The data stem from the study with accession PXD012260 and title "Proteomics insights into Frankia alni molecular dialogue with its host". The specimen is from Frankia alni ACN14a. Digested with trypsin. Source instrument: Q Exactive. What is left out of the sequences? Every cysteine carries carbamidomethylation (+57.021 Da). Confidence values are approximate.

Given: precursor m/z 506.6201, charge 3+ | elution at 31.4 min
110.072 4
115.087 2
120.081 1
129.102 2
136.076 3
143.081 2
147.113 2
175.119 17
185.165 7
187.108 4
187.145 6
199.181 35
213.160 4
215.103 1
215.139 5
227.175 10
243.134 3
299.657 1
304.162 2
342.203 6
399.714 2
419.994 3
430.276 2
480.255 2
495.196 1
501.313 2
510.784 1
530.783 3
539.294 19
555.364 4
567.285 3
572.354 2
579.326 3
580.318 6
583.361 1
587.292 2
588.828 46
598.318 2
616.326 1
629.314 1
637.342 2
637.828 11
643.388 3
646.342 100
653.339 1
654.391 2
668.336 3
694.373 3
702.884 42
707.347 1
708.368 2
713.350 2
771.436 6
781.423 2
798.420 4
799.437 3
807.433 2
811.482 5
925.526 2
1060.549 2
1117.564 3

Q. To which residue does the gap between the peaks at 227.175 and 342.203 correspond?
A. The peaks are 115.028 apart, matching aspartate (D) with residue mass 115.027.

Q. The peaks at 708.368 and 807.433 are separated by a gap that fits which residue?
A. Here the gap is 99.065, a match for valine (V) with its residue mass of 99.068.

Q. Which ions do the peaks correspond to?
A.
F immonium: 120.08
y1: 175.12
internal-DV-CO: 187.11
a2: 199.18
internal-DV: 215.10
b2: 227.18
y2: 304.16
b3: 342.20
y8++: 510.78
y9-NH3++: 530.78
y9++: 539.29
y4: 579.33
y10-NH3++: 580.32
y10++: 588.83
y11-H2O++: 637.34
y11-NH3++: 637.83
y11++: 646.34
y12-NH3++: 694.37
y12++: 702.88
y5: 708.37
y6: 807.43
y9-NH3: 1060.55

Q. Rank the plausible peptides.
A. ILDVGGRVEKFER (almost certain, 99%)

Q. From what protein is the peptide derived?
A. Large ribosomal subunit protein bL31 (rpmE, Q0RD99), residues 51 to 63.

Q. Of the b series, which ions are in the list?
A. b2 and b3.

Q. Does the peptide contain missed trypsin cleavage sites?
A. Missed after R7 and K10; count 2.

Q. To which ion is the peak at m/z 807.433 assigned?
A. The m/z 807.433 peak is y6, meaning the last 6 residues (VEKFER), charge 1+.